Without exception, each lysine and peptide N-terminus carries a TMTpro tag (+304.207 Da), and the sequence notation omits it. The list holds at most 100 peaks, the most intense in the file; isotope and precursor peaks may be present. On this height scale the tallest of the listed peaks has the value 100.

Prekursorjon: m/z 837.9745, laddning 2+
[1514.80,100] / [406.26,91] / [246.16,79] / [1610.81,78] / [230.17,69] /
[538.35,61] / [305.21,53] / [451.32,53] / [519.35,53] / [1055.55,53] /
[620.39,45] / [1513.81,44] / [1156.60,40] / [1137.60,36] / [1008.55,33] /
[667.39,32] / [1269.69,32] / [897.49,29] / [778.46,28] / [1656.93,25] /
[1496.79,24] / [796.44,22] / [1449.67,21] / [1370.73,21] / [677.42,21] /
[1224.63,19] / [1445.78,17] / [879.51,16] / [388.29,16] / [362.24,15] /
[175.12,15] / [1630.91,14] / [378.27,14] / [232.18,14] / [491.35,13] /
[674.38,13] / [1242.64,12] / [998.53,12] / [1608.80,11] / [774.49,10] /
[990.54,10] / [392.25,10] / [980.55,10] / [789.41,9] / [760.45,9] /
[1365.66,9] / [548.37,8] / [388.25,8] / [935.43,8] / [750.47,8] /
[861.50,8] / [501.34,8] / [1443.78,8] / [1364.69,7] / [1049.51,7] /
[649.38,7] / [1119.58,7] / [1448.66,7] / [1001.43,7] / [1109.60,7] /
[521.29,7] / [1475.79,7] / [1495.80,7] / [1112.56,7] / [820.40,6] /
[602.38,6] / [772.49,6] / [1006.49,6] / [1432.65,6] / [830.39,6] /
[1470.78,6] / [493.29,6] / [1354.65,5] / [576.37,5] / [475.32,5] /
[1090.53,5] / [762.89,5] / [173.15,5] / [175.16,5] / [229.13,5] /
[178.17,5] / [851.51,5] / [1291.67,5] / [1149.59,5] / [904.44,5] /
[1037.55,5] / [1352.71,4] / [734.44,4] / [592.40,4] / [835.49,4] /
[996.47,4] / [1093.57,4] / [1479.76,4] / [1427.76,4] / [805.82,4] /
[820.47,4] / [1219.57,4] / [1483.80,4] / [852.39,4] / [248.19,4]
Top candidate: TLTGTTEESK (99%)
Chemical formula: C59[13C]14H125N13[15N]4O26; Calculated monoisotopic mass: 1673.9333 Da; Precursor error: +0.7 ppm; Matched intensity: 49%; Backbone bonds with an ion: 9 of 9; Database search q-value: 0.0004; Protein: Collagen, type VI, alpha 3 (Col6a3, J3QQ16); Observed mass: 1673.934 Da; Residues the ladder does not order: none
Fragment ions: [(305.21, "intact tag"), (378.27, "a1"), (406.26, "b1"), (451.32, "y1"), (491.35, "a2"), (501.34, "b2-H2O"), (519.35, "b2"), (538.35, "y2"), (592.40, "a3"), (602.38, "b3-H2O"), (620.39, "b3"), (649.38, "y3-H2O"), (667.39, "y3"), (677.42, "b4"), (750.47, "a5"), (760.45, "b5-H2O"), (778.46, "b5"), (796.44, "y4"), (851.51, "a6"), (861.50, "b6-H2O"), (879.51, "b6"), (897.49, "y5"), (990.54, "b7-H2O"), (998.53, "y6"), (1008.55, "b7"), (1037.55, "y7-H2O"), (1055.55, "y7"), (1109.60, "a8"), (1119.58, "b8-H2O"), (1137.60, "b8"), (1156.60, "y8"), (1224.63, "b9"), (1269.69, "y9")]

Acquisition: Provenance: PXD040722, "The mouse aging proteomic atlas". The sample is from Mus musculus. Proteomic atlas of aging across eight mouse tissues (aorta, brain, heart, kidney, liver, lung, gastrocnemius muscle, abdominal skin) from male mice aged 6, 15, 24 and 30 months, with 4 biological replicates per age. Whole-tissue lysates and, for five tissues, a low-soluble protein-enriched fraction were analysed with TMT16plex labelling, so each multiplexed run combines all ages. Recorded for this sample: strain: C57BL/6J; genotype: wild type; mixed in run: ages 6, 15, 24 and 30 months. Proteins were proteolysed with trypsin. Note that the instrument was Orbitrap Fusion Lumos.